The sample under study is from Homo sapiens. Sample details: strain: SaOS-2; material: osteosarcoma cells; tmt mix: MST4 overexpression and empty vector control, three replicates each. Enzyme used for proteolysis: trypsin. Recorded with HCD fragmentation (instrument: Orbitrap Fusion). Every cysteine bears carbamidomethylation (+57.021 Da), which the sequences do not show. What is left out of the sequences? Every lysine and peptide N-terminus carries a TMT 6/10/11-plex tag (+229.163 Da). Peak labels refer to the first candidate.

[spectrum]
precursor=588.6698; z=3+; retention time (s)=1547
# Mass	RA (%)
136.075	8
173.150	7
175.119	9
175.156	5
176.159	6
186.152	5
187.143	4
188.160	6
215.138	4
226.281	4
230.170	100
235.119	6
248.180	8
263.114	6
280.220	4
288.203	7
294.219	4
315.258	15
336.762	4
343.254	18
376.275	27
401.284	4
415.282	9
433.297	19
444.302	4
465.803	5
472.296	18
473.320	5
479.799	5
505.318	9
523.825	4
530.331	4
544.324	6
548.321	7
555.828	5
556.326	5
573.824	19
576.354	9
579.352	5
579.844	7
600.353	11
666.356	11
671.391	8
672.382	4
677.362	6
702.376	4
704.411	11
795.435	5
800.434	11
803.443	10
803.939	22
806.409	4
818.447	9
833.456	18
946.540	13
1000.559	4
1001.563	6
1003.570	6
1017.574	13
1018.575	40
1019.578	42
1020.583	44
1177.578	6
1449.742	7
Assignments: {"y1 +K": 376.28, "y2 +G": 433.30, "y3 +D": 548.32, "y4 +E": 677.36, "y5 +E": 806.41, "y8 +LEE": 1177.58, "b1²⁺ +K": 294.22, "b3²⁺ +LE": 415.28, "b4²⁺ +E": 479.80, "b5²⁺ +E": 544.32, "b7²⁺ +ED": 666.36, "tag ion": 230.17}
Interpretation: KLEEEEDGK
Chance of being right: 0.90
Mods: only the fixed ones
Calculated monoisotopic mass: 1762.9921 Da
Precursor error: -2.6 ppm
Share of listed intensity explained: 28%
Bond coverage: 7 of 8
Source protein: DNA topoisomerase 1 (TOP1, P11387)
Species: Homo sapiens
Precursor neutral mass: 1762.988 Da
Order not shown by the fragments: L2-E3